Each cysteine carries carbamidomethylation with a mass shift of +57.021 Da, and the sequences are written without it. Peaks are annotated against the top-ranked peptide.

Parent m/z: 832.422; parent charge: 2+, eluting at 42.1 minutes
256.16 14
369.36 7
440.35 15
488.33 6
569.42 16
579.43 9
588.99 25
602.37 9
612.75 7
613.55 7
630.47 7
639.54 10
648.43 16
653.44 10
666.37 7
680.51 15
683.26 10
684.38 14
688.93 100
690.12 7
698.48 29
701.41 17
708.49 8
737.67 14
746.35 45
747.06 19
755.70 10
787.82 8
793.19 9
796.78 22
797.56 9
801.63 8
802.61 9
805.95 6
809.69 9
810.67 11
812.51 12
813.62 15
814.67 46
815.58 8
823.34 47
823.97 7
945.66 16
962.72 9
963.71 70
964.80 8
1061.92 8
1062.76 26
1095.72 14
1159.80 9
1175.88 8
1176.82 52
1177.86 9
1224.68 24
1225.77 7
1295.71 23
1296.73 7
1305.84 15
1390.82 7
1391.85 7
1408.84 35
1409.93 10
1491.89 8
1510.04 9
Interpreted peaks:
y2 +TK(+8)	256.16
y3 +I	369.36
y4 +A	440.35
y5 +E	569.42
y6 +E	698.48
y8 +EK(+8)	963.71
y9 +V	1062.76
y10 +N	1176.82
y10^2+	588.99
y11 +E	1305.84
y11^2+	653.44
y12^2+ +A	688.93
y13^2+ +D	746.35
b5	488.33
b6 +N	602.37
b7 +V	701.41
b10 +EK(+8)E	1095.72
b11 +E	1224.68
b12 +A	1295.71
b12^2+	648.43
b13 +I	1408.84
b14^2+ +T	755.70
y6-H2O	680.51
y8-H2O	945.66
y10-NH3	1159.80
y13-H2O^2+	737.67
b7-NH3	684.38
b8-H2O	812.51
b13-H2O	1390.82
precursor-H2O^2+	823.34
y8 13C	964.80
y10 13C	1177.86
b11 13C	1225.77
b12 13C	1296.73
b13 13C	1409.93
Proposed peptide: ATDAENVEK(+8)EEAITK(+8) (99%)
PTMs: a heavy SILAC label on K9 and a heavy SILAC label on K15
Elemental formula: C56[13C]12H114N14[15N]4O29
Bonds covered: 12 of 14
Protein match: Trigger factor (tig, A6QHK9)
Location: 281-295
Residues the ladder does not order: A1-T2, E8-K9

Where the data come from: Sample species: Staphylococcus aureus subsp. aureus str. Newman. The sample was digested using trypsin. Fragmentation mode: CID. Expect fragment mass errors of up to 0.5 m/z.